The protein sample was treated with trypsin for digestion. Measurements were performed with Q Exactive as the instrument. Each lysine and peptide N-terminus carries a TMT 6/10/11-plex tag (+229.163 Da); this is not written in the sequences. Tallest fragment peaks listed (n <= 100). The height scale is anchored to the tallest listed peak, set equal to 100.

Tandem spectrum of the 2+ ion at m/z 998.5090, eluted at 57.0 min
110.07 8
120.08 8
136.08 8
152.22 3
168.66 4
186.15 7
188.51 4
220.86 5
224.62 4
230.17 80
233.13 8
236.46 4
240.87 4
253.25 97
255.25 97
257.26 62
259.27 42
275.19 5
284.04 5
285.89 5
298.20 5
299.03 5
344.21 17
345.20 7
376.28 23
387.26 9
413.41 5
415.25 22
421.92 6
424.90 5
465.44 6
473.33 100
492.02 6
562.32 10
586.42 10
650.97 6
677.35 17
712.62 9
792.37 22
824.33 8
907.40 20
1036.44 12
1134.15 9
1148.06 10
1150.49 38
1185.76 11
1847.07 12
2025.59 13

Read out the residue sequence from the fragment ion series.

Taking the precursor at m/z 998.5090 with its charge of 2+, we get a neutral mass of 1995.003 Da.

Beginning at water plus a proton (19.018), read the y ions from the C-terminus:
y1 376.28: +357.26 = K(+229.16)
y2 473.33: +97.05 = P
y3 586.42: +113.09 = L/I
Gap from the last y ion to MH+: 1409.59 = an open gap

We read the b series from the N-terminus, starting from a proton (1.007):
b1 344.21: +343.20 = N with the terminal +229.16
b2 415.25: +71.04 = A
b3 562.32: +147.07 = F
b4 677.35: +115.03 = D
b5 792.37: +115.02 = D
b6 907.40: +115.03 = D
b7 1036.44: +129.04 = E
b8 1150.49: +114.05 = N

Given the precursor mass, the b ion at 1150.49 and the y ion at 586.42 break bonds that are 260.11 apart: possibly L/I + M(+15.99), or P + Y

Combined: NAFDDDEN[gap 260.11]LPK. These steps give only the mass of each gap. L is written for L/I.

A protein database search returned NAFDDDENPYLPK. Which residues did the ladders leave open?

PY accounts for the 260.11 gap (calc. 260.116).
Total: 1994.999 Da calculated, 1995.003 Da from the precursor.

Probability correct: 99%
Ion assignments: imm. F 120.08 | imm. Y 136.08 | cleaved tag 230.17 | b1 344.21 | y1 376.28 | a2 387.26 | b2 415.25 | y2 473.33 | b3 562.32 | y3 586.42 | b4 677.35 | b5 792.37 | b6 907.40 | b7 1036.44 | b8 1150.49